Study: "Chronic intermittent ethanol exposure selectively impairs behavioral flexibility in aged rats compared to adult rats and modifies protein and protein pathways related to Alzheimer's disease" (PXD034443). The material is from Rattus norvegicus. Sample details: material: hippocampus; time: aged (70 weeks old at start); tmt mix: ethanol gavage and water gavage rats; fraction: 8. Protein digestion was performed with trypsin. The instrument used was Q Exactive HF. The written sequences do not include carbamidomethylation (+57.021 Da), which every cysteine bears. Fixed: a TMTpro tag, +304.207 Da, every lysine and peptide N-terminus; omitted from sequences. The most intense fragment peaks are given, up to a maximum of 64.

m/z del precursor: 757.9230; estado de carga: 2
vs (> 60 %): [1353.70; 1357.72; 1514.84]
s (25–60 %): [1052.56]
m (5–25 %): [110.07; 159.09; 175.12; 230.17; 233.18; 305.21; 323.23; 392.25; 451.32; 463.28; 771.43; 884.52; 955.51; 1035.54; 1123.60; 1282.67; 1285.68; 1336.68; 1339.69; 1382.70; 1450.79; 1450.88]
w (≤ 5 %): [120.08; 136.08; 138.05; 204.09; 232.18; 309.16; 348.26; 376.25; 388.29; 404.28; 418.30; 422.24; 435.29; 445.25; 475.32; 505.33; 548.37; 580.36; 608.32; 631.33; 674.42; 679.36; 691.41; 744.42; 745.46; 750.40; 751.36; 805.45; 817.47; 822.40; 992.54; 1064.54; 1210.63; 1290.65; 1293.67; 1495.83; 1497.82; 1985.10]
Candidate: SAPPNLWAAQR
Est. probability: 99%
Modifications: only the fixed ones
Theoretical neutral mass: 1513.8326 Da
Matched intensity: 37%
Cleavages seen: 7 of 10
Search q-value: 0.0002
From protein: Bcl2-associated agonist of cell death (Bad, O35147)
Residues: 137-147
Protein's organism: Rattus norvegicus
Residues the ladder does not order: P4-N5, A8-Q10
Identified fragments:
159.09 Imm-W
175.12 y_1
305.21 intact tag
392.25 b_1
435.29 a_2
445.25 y_4
463.28 b_2
631.33 y_5
744.42 y_6
771.43 b_5
884.52 b_6
955.51 y_8
1035.54 y_9-NH3
1052.56 y_9
1123.60 y_10
1514.84 prec